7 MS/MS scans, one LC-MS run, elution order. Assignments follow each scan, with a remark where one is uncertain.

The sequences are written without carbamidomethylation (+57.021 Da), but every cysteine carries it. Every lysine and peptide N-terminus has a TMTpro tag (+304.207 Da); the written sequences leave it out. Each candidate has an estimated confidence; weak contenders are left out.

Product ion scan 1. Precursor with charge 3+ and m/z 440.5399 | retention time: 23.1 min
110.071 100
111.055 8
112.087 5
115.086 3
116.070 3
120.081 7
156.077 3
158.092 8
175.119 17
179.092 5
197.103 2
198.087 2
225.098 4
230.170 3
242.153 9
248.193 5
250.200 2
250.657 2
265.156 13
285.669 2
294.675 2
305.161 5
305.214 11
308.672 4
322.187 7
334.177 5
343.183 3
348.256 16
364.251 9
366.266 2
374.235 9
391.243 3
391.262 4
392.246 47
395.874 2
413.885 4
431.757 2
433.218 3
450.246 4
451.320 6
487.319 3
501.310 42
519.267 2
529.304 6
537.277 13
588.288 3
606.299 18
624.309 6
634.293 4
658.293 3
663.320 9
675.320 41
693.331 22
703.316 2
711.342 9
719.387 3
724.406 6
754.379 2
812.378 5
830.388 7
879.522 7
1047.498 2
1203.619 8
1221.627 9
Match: SHSS[Phospho]SQFR, fairly high; SHS[Phospho]SSQFR, very low
The fragments leave the site open.
Modified residues: phosphorylation on S4 | Theoretical neutral mass: 1318.5992 Da | Precursor mass error: -1.0 ppm | Matched intensity: 62%
Peak labels for the first candidate:
110.071 100 imm. H
111.055 8 ?
112.087 5 imm. R-NH3
115.086 3 ?
116.070 3 ?
120.081 7 imm. F
156.077 3 ?
158.092 8 y1-NH3
175.119 17 y1
179.092 5 ?
197.103 2 HS-CO internal
198.087 2 ?
225.098 4 HS internal
230.170 3 ?
242.153 9 ?
248.193 5 ?
250.200 2 ?
250.657 2 ?
265.156 13 b2^2+
285.669 2 ?
294.675 2 ?
305.161 5 y2-NH3
305.214 11 intact tag
308.672 4 b3^2+
322.187 7 y2
334.177 5 ?
343.183 3 b4-H3PO4^2+
348.256 16 ?
364.251 9 a1
366.266 2 ?
374.235 9 ?
391.243 3 ?
391.262 4 ?
392.246 47 b1
395.874 2 ?
413.885 4 ?
431.757 2 ?
433.218 3 y3-NH3
450.246 4 y3
451.320 6 ?
487.319 3 ?
501.310 42 a2
519.267 2 y4-H2O
529.304 6 b2
537.277 13 y4
588.288 3 ?
606.299 18 y5-H3PO4
624.309 6 ?
634.293 4 ?
658.293 3 ?
663.320 9 ?
675.320 41 ?
693.331 22 y6-H3PO4
703.316 2 ?
711.342 9 ?
719.387 3 ?
724.406 6 ?
754.379 2 ?
812.378 5 ?
830.388 7 y7-H3PO4
879.522 7 ?
1047.498 2 ?
1203.619 8 ?
1221.627 9 ?

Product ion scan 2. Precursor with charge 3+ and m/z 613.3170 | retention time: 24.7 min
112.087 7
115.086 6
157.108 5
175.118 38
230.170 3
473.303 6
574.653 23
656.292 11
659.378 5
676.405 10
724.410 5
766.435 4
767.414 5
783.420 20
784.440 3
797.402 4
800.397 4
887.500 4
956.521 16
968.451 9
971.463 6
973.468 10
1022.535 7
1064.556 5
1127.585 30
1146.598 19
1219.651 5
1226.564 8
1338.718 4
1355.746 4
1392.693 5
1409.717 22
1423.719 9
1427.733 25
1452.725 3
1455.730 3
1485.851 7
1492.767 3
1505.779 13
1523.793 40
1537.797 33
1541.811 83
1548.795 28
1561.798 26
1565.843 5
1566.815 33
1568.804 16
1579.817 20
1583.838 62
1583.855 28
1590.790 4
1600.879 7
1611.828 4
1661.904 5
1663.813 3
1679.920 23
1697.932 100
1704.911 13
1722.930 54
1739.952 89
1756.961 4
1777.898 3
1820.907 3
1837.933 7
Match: GTGRPNS[Phospho]PQRLDR, fairly high
Modified residues: phosphorylation on S7 | Theoretical neutral mass: 1836.9280 Da | Precursor mass error: +0.6 ppm | Matched intensity: 15% | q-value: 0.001
Peak labels:
112.087 7 imm. R-NH3
115.086 6 ?
157.108 5 y1-H2O
175.118 38 y1
230.170 3 ?
473.303 6 ?
574.653 23 ?
656.292 11 ?
659.378 5 b4-NH3
676.405 10 b4
724.410 5 ?
766.435 4 y6-H2O
767.414 5 y6-NH3
783.420 20 b12-H3PO4^2+
784.440 3 y6
797.402 4 ?
800.397 4 ?
887.500 4 b6
956.521 16 b7-H3PO4
968.451 9 ?
971.463 6 ?
973.468 10 ?
1022.535 7 ?
1064.556 5 y9-H3PO4
1127.585 30 ?
1146.598 19 ?
1219.651 5 ?
1226.564 8 ?
1338.718 4 ?
1355.746 4 ?
1392.693 5 ?
1409.717 22 ?
1423.719 9 ?
1427.733 25 ?
1452.725 3 ?
1455.730 3 ?
1485.851 7 ?
1492.767 3 ?
1505.779 13 ?
1523.793 40 ?
1537.797 33 ?
1541.811 83 ?
1548.795 28 b11
1561.798 26 ?
1565.843 5 b12-H3PO4
1566.815 33 ?
1568.804 16 ?
1579.817 20 ?
1583.838 62 ?
1583.855 28 ?
1590.790 4 ?
1600.879 7 ?
1611.828 4 ?
1661.904 5 ?
1663.813 3 b12
1679.920 23 ?
1697.932 100 ?
1704.911 13 ?
1722.930 54 ?
1739.952 89 ?
1756.961 4 ?
1777.898 3 ?
1820.907 3 ?
1837.933 7 prec

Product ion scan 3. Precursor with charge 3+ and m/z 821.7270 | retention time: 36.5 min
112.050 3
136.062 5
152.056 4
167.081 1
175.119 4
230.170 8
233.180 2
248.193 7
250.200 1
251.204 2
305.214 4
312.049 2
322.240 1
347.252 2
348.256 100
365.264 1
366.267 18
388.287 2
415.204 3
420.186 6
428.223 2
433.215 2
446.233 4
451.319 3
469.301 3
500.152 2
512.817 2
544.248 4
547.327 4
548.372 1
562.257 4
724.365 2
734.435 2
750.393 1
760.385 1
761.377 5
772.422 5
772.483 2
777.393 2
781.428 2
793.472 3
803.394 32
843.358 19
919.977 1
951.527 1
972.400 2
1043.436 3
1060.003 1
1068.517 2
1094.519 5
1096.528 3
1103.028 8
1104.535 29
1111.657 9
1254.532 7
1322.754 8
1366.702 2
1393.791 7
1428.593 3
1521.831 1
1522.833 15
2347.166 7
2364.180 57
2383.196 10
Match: KAESSPNAEPS[Phospho]DEGNSR, high
Modified residues: phosphorylation on S11 | Theoretical neutral mass: 2462.1572 Da | Precursor mass error: +0.8 ppm | Matched intensity: 22% | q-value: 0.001
Peak labels:
112.050 3 ?
136.062 5 ?
152.056 4 ?
167.081 1 ?
175.119 4 y1
230.170 8 ?
233.180 2 ?
248.193 7 ?
250.200 1 ?
251.204 2 ?
305.214 4 intact tag
312.049 2 ?
322.240 1 ?
347.252 2 ?
348.256 100 ?
365.264 1 ?
366.267 18 ?
388.287 2 ?
415.204 3 y4-H2O
420.186 6 ?
428.223 2 ?
433.215 2 y4
446.233 4 ?
451.319 3 ?
469.301 3 b3^2+
500.152 2 ?
512.817 2 b4^2+
544.248 4 y5-H2O
547.327 4 b5-H2O^2+
548.372 1 ?
562.257 4 y5
724.365 2 ?
734.435 2 ?
750.393 1 ?
760.385 1 ?
761.377 5 ?
772.422 5 ?
772.483 2 ?
777.393 2 ?
781.428 2 ?
793.472 3 ?
803.394 32 ?
843.358 19 y8-H3PO4
919.977 1 ?
951.527 1 ?
972.400 2 y9-H3PO4
1043.436 3 y10-H3PO4
1060.003 1 ?
1068.517 2 ?
1094.519 5 ?
1096.528 3 ?
1103.028 8 ?
1104.535 29 ?
1111.657 9 b5
1254.532 7 y12-H3PO4
1322.754 8 b7
1366.702 2 ?
1393.791 7 b8
1428.593 3 y14-H3PO4
1521.831 1 ?
1522.833 15 b9
2347.166 7 ?
2364.180 57 ?
2383.196 10 ?

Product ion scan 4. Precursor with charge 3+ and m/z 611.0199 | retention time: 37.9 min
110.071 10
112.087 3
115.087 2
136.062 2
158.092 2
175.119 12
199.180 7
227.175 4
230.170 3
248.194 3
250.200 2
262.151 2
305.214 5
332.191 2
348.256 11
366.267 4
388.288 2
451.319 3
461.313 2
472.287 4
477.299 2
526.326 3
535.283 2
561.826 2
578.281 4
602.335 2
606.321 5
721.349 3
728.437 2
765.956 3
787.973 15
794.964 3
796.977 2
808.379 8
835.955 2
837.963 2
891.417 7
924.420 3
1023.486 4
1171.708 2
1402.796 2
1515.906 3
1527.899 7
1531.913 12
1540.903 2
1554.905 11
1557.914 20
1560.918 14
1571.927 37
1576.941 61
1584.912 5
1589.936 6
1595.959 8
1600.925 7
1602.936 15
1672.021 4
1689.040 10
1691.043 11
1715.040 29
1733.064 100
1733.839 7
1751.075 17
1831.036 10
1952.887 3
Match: RT[Phospho]PSTKPTVR, low; RTPS[Phospho]TKPTVR, very low; RTPST[Phospho]KPTVR, very low
The fragments leave the site open.
Peak labels for the first candidate:
110.071 10 ?
112.087 3 imm. R-NH3
115.087 2 ?
136.062 2 ?
158.092 2 y1-NH3
175.119 12 y1
199.180 7 ?
227.175 4 ?
230.170 3 ?
248.194 3 ?
250.200 2 ?
262.151 2 ?
305.214 5 intact tag
332.191 2 ?
348.256 11 ?
366.267 4 ?
388.288 2 ?
451.319 3 ?
461.313 2 b1
472.287 4 y4
477.299 2 ?
526.326 3 ?
535.283 2 ?
561.826 2 ?
578.281 4 ?
602.335 2 ?
606.321 5 ?
721.349 3 ?
728.437 2 b4-H3PO4
765.956 3 ?
787.973 15 ?
794.964 3 ?
796.977 2 ?
808.379 8 ?
835.955 2 ?
837.963 2 ?
891.417 7 ?
924.420 3 ?
1023.486 4 ?
1171.708 2 y8-H2O
1402.796 2 ?
1515.906 3 ?
1527.899 7 ?
1531.913 12 ?
1540.903 2 ?
1554.905 11 ?
1557.914 20 ?
1560.918 14 ?
1571.927 37 ?
1576.941 61 ?
1584.912 5 ?
1589.936 6 ?
1595.959 8 ?
1600.925 7 ?
1602.936 15 ?
1672.021 4 ?
1689.040 10 ?
1691.043 11 ?
1715.040 29 ?
1733.064 100 ?
1733.839 7 ?
1751.075 17 ?
1831.036 10 prec
1952.887 3 ?

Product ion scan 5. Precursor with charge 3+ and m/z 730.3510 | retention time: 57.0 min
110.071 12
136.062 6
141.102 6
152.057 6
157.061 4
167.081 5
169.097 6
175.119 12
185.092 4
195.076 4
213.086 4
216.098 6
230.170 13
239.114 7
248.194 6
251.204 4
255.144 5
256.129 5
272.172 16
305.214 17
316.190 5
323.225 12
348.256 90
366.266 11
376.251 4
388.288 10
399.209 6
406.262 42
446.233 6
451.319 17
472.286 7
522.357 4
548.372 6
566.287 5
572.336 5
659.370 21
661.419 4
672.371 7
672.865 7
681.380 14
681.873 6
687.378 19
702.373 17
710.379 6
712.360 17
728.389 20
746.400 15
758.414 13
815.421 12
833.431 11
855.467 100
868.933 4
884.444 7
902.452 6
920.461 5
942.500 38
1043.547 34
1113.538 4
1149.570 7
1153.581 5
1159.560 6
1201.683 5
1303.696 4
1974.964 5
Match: TPS[Phospho]SSSSQTSPASQSLPR, low; TPSS[Phospho]SSSQTSPASQSLPR, very low; TPSSS[Phospho]SSQTSPASQSLPR, very low; TPSSSS[Phospho]SQTSPASQSLPR, very low
The fragments leave the site open.
Peak labels for the first candidate:
110.071 12 ?
136.062 6 ?
141.102 6 PA-CO internal
152.057 6 ?
157.061 4 ?
167.081 5 SP-H2O internal
169.097 6 PA internal
175.119 12 y1
185.092 4 SP internal
195.076 4 ?
213.086 4 ?
216.098 6 SQ internal
230.170 13 ?
239.114 7 ?
248.194 6 ?
251.204 4 ?
255.144 5 y2-NH3
256.129 5 SPA internal
272.172 16 y2
305.214 17 intact tag
316.190 5 ?
323.225 12 ?
348.256 90 ?
366.266 11 ?
376.251 4 ?
388.288 10 ?
399.209 6 ?
406.262 42 b1
446.233 6 ?
451.319 17 ?
472.286 7 y4
522.357 4 ?
548.372 6 ?
566.287 5 ?
572.336 5 b3-H3PO4
659.370 21 b4-H3PO4
661.419 4 ?
672.371 7 ?
672.865 7 ?
681.380 14 ?
681.873 6 ?
687.378 19 y6
702.373 17 ?
710.379 6 ?
712.360 17 ?
728.389 20 ?
746.400 15 b5-H3PO4
758.414 13 y7
815.421 12 ?
833.431 11 b6-H3PO4
855.467 100 y8
868.933 4 ?
884.444 7 ?
902.452 6 ?
920.461 5 b7-H3PO4
942.500 38 y9
1043.547 34 y10
1113.538 4 ?
1149.570 7 b9-H3PO4
1153.581 5 ?
1159.560 6 ?
1201.683 5 ?
1303.696 4 ?
1974.964 5 ?

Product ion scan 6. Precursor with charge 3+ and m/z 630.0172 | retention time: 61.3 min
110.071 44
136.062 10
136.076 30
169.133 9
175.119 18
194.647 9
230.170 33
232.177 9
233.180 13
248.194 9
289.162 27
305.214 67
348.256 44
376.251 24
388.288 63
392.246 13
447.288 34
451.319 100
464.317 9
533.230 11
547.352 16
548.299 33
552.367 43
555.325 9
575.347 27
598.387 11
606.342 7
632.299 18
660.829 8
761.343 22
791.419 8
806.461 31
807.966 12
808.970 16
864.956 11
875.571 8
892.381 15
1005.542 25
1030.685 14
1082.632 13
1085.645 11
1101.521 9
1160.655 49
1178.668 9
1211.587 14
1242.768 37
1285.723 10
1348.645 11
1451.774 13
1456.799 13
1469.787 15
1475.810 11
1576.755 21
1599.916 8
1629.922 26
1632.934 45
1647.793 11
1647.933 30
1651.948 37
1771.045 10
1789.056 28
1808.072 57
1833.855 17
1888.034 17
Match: SSS[Phospho]PDKFK, medium; SS[Phospho]SPDKFK, very low
The fragments leave the site open.
Peak labels for the first candidate:
110.071 44 ?
136.062 10 ?
136.076 30 ?
169.133 9 ?
175.119 18 ?
194.647 9 ?
230.170 33 ?
232.177 9 ?
233.180 13 ?
248.194 9 ?
289.162 27 ?
305.214 67 intact tag
348.256 44 ?
376.251 24 ?
388.288 63 ?
392.246 13 b1
447.288 34 ?
451.319 100 y1
464.317 9 ?
533.230 11 ?
547.352 16 ?
548.299 33 b3-H3PO4
552.367 43 ?
555.325 9 ?
575.347 27 ?
598.387 11 y2
606.342 7 ?
632.299 18 ?
660.829 8 ?
761.343 22 ?
791.419 8 ?
806.461 31 ?
807.966 12 ?
808.970 16 ?
864.956 11 ?
875.571 8 ?
892.381 15 ?
1005.542 25 ?
1030.685 14 y3
1082.632 13 ?
1085.645 11 ?
1101.521 9 ?
1160.655 49 ?
1178.668 9 ?
1211.587 14 ?
1242.768 37 y5
1285.723 10 ?
1348.645 11 ?
1451.774 13 ?
1456.799 13 ?
1469.787 15 ?
1475.810 11 ?
1576.755 21 ?
1599.916 8 ?
1629.922 26 ?
1632.934 45 ?
1647.793 11 ?
1647.933 30 ?
1651.948 37 ?
1771.045 10 ?
1789.056 28 ?
1808.072 57 ?
1833.855 17 ?
1888.034 17 prec

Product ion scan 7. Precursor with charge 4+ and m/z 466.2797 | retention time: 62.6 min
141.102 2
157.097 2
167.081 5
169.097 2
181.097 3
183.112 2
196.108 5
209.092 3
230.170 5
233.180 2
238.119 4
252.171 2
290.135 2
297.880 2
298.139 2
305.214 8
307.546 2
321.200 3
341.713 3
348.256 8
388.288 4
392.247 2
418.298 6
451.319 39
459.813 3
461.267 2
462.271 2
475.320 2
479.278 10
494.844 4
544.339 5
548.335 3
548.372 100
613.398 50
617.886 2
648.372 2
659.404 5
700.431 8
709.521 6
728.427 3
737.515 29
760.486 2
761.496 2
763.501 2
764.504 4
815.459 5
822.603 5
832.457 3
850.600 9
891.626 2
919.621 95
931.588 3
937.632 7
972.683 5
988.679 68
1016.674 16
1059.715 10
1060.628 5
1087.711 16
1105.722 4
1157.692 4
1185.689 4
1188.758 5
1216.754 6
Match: KLS[Phospho]PAEPK, high
Modified residues: phosphorylation on S3 | Theoretical neutral mass: 1861.0896 Da | Precursor mass error: +0.1 ppm | Matched intensity: 55% | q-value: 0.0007
Peak labels:
141.102 2 PA-CO internal
157.097 2 ?
167.081 5 ?
169.097 2 PA internal
181.097 3 ?
183.112 2 ?
196.108 5 ?
209.092 3 ?
230.170 5 ?
233.180 2 ?
238.119 4 ?
252.171 2 ?
290.135 2 ?
297.880 2 ?
298.139 2 PAE internal
305.214 8 intact tag
307.546 2 ?
321.200 3 ?
341.713 3 ?
348.256 8 ?
388.288 4 ?
392.247 2 ?
418.298 6 ?
451.319 39 y1
459.813 3 ?
461.267 2 ?
462.271 2 ?
475.320 2 ?
479.278 10 ?
494.844 4 ?
544.339 5 ?
548.335 3 ?
548.372 100 y2
613.398 50 ?
617.886 2 ?
648.372 2 ?
659.404 5 y3-H2O
700.431 8 ?
709.521 6 a1
728.427 3 ?
737.515 29 b1
760.486 2 ?
761.496 2 ?
763.501 2 ?
764.504 4 ?
815.459 5 ?
822.603 5 a2
832.457 3 ?
850.600 9 b2
891.626 2 ?
919.621 95 b3-H3PO4
931.588 3 ?
937.632 7 ?
972.683 5 ?
988.679 68 ?
1016.674 16 b4-H3PO4
1059.715 10 ?
1060.628 5 ?
1087.711 16 b5-H3PO4
1105.722 4 ?
1157.692 4 a5
1185.689 4 b5
1188.758 5 ?
1216.754 6 b6-H3PO4

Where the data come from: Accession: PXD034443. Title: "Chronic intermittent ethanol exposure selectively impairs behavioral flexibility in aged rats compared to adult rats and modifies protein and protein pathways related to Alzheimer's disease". Organism: Rattus norvegicus. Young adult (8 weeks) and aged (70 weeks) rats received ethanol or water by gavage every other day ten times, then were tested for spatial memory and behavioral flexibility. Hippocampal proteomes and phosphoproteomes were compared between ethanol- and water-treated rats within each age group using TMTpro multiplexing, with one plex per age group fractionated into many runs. Sample conditions: material: hippocampus; time: aged (70 weeks old at start); extract: phosphopeptide enrichment; tmt mix: ethanol gavage and water gavage rats; fraction: 5. Protease: trypsin. For these measurements the instrument was Q Exactive HF.